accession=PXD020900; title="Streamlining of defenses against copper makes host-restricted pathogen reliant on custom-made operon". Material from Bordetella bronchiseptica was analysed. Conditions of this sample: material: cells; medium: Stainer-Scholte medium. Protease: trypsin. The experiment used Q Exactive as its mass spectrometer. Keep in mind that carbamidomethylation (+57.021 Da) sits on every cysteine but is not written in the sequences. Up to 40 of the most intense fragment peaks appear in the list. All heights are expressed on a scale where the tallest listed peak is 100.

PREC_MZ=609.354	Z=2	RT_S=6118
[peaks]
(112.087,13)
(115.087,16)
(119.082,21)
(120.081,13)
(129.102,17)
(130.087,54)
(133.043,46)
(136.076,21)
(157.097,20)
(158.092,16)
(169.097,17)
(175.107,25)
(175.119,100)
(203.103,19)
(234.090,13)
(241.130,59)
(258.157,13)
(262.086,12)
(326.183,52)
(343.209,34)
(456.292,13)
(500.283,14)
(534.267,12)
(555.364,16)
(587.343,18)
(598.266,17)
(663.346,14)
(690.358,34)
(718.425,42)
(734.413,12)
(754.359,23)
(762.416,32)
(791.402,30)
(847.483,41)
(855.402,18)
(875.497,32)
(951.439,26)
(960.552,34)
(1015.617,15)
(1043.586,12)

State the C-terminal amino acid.
Arginine [R].

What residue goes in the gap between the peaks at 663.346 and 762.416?
A residue mass of 99.068, that of valine (V), matches the observed gap of 99.070.

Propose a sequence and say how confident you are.
TRLEYVIPAR
Chance of being right: 99%
Other candidates: n/a

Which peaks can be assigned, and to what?
175.119 → y1
343.209 → y3
456.292 → y4
555.364 → y5
718.425 → y6
960.552 → y8
258.157 → b2
500.283 → b4
663.346 → b5
762.416 → b6
875.497 → b7
1043.586 → b9
158.092 → y1-NH3
326.183 → y3-NH3
241.130 → b2-NH3
169.097 → int PA
112.087 → immonium R-NH3
136.076 → immonium Y